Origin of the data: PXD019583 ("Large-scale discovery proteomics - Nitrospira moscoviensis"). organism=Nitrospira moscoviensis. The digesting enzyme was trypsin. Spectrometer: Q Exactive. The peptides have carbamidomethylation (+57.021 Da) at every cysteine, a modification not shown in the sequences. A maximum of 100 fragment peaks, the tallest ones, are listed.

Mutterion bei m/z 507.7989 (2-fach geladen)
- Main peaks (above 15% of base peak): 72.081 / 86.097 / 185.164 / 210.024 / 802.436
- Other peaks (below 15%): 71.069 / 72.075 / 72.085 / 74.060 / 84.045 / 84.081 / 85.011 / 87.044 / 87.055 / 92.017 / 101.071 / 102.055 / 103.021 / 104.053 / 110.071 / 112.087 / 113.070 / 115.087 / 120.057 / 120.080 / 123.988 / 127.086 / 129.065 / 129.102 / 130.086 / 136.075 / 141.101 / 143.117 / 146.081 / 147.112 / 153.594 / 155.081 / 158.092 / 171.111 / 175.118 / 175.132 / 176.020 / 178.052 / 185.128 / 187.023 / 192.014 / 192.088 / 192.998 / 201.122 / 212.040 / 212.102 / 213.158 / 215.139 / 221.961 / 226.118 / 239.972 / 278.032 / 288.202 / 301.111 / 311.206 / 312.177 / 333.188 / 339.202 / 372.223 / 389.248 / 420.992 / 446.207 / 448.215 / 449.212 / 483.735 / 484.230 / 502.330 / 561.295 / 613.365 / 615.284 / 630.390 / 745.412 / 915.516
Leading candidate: VIGDQITLR
P(correct): 99%
Modified residues: none
Chemical formula: C44H79N13O14
Precursor error: -3.6 ppm
Bond coverage: 8 of 8
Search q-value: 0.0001
Protein: Putative Amidase enhancer protein LytB (NITMOv2_0864, A0A0K2G8W1)
Fragment assignments:
175.118 → y1
288.202 → y2
389.248 → y3
502.330 → y4
630.390 → y5
745.412 → y6
802.436 → y7
915.516 → y8
213.158 → b2
158.092 → y1-17
372.223 → y3-17
613.365 → y5-17
185.164 → a2
143.117 → internal-IG-28
171.111 → internal-IG
215.139 → internal-IT
301.111 → internal-GDQ
72.081 → imm(V)
74.060 → imm(T)
84.045 → imm(Q-17)
86.097 → imm(L/I)
101.071 → imm(Q)
112.087 → imm(R-17)